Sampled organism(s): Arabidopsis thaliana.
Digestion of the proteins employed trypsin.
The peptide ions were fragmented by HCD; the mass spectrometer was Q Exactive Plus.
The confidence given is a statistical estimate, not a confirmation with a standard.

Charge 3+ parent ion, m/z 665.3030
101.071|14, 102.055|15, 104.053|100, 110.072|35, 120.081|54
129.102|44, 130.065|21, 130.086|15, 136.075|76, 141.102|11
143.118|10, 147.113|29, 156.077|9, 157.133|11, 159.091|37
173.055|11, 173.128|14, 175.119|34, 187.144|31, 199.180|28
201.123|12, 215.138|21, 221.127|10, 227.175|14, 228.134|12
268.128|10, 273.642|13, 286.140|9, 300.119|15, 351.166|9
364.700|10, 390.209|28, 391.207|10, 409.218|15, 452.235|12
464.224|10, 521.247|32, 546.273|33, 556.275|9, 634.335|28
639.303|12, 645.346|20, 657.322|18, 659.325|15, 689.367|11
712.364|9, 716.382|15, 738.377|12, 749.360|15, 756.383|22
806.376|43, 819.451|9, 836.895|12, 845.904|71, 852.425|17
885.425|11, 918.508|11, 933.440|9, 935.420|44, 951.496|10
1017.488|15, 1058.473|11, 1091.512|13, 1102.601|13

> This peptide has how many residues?
17 amino acid residues.

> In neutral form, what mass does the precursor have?
Multiplying (m/z − 1.00728) by 3 gives a neutral mass of 1992.887 Da.

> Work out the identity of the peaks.
175.119 -> y1, 390.209 -> y3, 521.247 -> y4, 634.335 -> y5, 749.360 -> y6, 806.376 -> y7, 935.420 -> y8, 845.904 -> y14++, 173.055 -> b2, 836.895 -> y14-H2O++, 268.128 -> int. VEG-H2O, 286.140 -> int. VEG, 556.275 -> int. PTK[+114.0429]D, 657.322 -> int. PTK[+114.0429]DT, 756.383 -> int. PTK[+114.0429]DTV, 101.071 -> imm. Q, 102.055 -> imm. E, 104.053 -> imm. M

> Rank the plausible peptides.
DGMPTK[+114.0429]DTVEGDLMSQR
Probability: 99%
Other candidates: none close

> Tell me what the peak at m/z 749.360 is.
At m/z 749.360 the ion is y6, which denotes the last 6 residues (DLMSQR), charge 1+.

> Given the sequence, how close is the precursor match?
Computed m/z 665.3033, giving -0.5 ppm error.

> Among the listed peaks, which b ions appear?
b2.